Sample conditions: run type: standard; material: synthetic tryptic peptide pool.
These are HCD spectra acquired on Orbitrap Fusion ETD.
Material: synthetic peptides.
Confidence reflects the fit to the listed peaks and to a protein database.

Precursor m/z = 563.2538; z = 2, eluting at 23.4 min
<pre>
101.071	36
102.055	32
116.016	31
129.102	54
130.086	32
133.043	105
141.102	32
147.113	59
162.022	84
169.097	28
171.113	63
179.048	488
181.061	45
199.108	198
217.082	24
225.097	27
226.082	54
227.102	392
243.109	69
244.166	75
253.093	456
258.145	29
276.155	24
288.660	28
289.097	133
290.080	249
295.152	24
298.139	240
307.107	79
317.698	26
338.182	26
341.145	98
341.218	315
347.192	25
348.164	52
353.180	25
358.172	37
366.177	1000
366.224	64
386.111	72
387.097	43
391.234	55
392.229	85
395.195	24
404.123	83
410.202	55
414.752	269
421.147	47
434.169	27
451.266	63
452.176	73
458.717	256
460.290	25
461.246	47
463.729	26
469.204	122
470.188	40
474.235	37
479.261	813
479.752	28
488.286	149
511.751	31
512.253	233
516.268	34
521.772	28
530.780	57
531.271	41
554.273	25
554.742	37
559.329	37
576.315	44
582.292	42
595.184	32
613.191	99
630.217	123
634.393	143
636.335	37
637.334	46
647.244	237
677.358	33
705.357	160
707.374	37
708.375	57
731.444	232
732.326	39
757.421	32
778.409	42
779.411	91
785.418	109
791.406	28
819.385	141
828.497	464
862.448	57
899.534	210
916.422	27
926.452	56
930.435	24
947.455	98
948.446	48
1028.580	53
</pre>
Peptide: DHILPENQC[+57.0215] (99%)
Mods: carbamidomethylation on C9; Molecular formula: C46H72N14O17S; Explained intensity: 52%; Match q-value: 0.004; Neutral mass: 1124.493 Da
Labelled peaks:
b3 366.177
b4 479.261
y1 179.048
b2 253.093
internal PE 227.102
y2-17 290.080
y5 647.244
internal PE-28 199.108
b6 705.357
y2-18 289.097
y5-17 630.217
internal PENQ 469.204
imm(C(cam)) 133.043
b8 947.455
internal PEN 341.145
y3-17 404.123
y2 307.107
internal NQ 243.109
a4 451.266
b7(2+) 410.202
b3-18 348.164
b8 isotope 948.446
b4-18 461.246
y3 421.147
b5 576.315
b8(2+) 474.235
parent-17(2+) 554.742
imm(Q) 101.071
a6 677.358
imm(E) 102.055
b5(2+) 288.660
a2 225.097
a3 338.182
b6(2+) 353.180
b8-17 930.435